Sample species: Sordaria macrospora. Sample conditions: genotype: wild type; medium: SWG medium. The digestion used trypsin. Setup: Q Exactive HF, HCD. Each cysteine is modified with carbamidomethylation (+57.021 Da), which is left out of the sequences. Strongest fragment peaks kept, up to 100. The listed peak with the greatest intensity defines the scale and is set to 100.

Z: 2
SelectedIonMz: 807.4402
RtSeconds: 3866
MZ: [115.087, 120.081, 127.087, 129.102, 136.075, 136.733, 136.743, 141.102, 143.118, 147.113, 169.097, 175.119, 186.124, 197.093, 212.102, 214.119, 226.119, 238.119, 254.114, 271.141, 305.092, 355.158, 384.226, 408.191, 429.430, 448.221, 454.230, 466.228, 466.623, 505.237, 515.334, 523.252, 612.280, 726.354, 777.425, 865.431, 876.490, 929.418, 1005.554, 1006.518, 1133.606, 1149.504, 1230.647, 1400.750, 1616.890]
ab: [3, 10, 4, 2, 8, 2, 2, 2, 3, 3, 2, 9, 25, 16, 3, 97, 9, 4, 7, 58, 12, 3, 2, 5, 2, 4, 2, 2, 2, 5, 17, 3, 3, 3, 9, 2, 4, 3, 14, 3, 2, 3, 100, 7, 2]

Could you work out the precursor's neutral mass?
1612.866 Da, obtained as 2 × (m/z − 1.00728).

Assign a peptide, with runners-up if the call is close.
NVGIPQEVFDQVIR (99%)

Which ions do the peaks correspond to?
120.081: F immonium; 175.119: y1; 186.124: a2; 197.093: b2-NH3; 214.119: b2; 226.119: internal-PQ; 254.114: b3-NH3; 271.141: b3; 384.226: b4; 454.230: internal-PQEV; 515.334: y4; 777.425: y6; 876.490: y7; 1005.554: y8; 1133.606: y9; 1230.647: y10; 1400.750: y12

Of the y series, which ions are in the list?
y1, y4, y6, y7, y8, y9, y10 and y12.

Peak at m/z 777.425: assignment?
Peak at m/z 777.425, assigned y6: the last 6 residues (FDQVIR), charge 1+.

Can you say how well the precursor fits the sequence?
The theoretical m/z is 807.4359, which gives an error of +5.3 ppm.